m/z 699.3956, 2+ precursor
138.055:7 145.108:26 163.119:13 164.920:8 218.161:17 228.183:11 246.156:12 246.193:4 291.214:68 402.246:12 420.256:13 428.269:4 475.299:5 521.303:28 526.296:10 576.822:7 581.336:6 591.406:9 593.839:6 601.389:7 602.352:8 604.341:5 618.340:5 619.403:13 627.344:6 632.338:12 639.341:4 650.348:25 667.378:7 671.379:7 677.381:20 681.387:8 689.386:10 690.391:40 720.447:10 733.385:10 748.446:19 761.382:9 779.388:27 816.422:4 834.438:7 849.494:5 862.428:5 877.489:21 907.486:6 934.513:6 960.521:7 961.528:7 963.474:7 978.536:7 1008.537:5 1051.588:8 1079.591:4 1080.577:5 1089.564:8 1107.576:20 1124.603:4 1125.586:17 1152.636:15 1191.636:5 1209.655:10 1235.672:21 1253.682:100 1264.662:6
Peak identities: 145.108 -> whole tag, 218.161 -> a1, 246.156 -> b1, 291.214 -> y1, 402.246 -> y2-H2O, 420.256 -> y2, 521.303 -> y3, 526.296 -> y6++, 576.822 -> y7++, 591.406 -> a3, 601.389 -> b3-H2O, 619.403 -> b3, 632.338 -> y4-H2O, 650.348 -> y4, 690.391 -> p-H2O++, 720.447 -> a4, 748.446 -> b4, 761.382 -> y5-H2O, 779.388 -> y5, 849.494 -> a5, 877.489 -> b5, 960.521 -> b6-H2O, 961.528 -> b6-H2O 13C, 978.536 -> b6, 1051.588 -> y6, 1089.564 -> b7-H2O, 1107.576 -> b7, 1152.636 -> y7
Interpretation: [iTRAQ4plex]-TTK[iTRAQ4plex]EETEK[iTRAQ4plex], secure
Error: -0.6 ppm; Intensity explained: 56%; Backbone bonds with an ion: 7 of 7; Source protein: Protein SPATA31F3 (Spata31f3, Q80YD3)

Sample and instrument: The sample derives from Mus musculus. The sample: material: sperm; itraq mix: Cmtm4 knockout and wild type. Proteins were cut into peptides with trypsin. The instrument was Q Exactive.